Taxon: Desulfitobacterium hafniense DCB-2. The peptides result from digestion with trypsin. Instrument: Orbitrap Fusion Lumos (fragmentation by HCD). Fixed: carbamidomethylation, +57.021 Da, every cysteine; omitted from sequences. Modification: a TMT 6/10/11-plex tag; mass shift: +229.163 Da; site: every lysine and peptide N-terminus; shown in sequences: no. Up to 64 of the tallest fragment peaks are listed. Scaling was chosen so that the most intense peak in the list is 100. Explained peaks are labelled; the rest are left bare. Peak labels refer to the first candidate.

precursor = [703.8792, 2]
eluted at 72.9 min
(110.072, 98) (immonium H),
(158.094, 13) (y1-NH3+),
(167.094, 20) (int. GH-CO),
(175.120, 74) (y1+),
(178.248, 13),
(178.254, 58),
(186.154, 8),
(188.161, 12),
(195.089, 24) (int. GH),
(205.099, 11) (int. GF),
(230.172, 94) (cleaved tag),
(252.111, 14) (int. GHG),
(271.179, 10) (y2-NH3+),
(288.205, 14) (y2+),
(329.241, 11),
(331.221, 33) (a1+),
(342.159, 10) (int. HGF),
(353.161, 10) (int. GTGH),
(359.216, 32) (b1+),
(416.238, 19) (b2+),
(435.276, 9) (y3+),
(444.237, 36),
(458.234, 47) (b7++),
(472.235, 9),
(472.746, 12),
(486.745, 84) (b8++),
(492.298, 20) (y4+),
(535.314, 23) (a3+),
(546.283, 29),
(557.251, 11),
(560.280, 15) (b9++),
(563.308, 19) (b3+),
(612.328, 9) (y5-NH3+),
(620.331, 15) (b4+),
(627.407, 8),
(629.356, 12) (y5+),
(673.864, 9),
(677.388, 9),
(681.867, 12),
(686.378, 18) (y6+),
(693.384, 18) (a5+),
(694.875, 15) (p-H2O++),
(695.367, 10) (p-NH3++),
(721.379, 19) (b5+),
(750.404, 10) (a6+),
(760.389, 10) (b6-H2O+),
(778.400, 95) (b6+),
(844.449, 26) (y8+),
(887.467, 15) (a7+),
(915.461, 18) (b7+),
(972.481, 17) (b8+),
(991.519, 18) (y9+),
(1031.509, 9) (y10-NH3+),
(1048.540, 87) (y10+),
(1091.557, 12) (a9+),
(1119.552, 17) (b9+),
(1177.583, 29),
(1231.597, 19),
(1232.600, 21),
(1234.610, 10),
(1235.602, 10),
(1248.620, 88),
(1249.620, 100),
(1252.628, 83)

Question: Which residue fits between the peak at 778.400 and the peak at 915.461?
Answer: The residue matching the gap of 137.061 is histidine (H), residue mass 137.059.

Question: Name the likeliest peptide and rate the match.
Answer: EGFGTGHGFLR
Posterior probability: 99%

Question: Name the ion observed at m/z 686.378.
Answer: What appears at m/z 686.378 is y6+, namely the last 6 residues (GHGFLR), charge 1+.